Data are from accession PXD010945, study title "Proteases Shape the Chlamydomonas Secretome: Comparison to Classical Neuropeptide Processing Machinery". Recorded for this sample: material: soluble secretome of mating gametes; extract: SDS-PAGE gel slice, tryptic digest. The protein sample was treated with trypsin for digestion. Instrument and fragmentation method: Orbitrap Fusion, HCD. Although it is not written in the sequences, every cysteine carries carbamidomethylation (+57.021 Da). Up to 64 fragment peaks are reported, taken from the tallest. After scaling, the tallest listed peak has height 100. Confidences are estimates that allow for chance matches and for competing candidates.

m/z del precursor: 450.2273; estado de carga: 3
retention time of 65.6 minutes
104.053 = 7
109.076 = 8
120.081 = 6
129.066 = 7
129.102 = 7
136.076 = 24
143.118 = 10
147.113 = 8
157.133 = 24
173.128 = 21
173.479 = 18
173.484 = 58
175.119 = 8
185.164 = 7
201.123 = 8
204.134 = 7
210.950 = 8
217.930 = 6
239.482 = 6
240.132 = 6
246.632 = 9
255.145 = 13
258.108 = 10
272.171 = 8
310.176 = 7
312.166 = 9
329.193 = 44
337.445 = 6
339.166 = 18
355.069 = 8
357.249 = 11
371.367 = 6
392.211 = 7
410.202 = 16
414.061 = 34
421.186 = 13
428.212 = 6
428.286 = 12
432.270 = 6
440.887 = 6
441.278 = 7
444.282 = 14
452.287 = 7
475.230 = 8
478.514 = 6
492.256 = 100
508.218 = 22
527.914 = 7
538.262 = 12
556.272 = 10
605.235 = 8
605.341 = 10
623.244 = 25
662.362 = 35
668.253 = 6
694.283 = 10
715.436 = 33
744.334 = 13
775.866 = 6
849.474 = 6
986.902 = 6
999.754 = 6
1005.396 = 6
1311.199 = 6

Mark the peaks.
104.053  imm M
129.066  int(AG)
136.076  imm Y
175.119  y1+
246.632  y4++
255.145  y2-NH3+
258.108  b2+
272.171  y2+
312.166  y3-NH3+
329.193  y3+
339.166  b3-H2O+
410.202  b4-H2O+
428.212  b4+
475.230  y4-NH3+
492.256  y4+
538.262  b6-H2O+
556.272  b6+
605.341  y5+
662.362  y6+
744.334  b8+

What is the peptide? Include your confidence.
EQVAAGMGIYGPR
Estimated confidence: confident, 99%
Alternatives: -

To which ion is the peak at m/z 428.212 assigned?
Assignment for m/z 428.212: b4+, i.e. the first 4 residues (EQVA), charge 1+.

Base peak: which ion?
m/z 492.256 is assigned as y4+, that is, the last 4 residues (YGPR), charge 1+.

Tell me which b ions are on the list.
b2, b4, b6 and b8.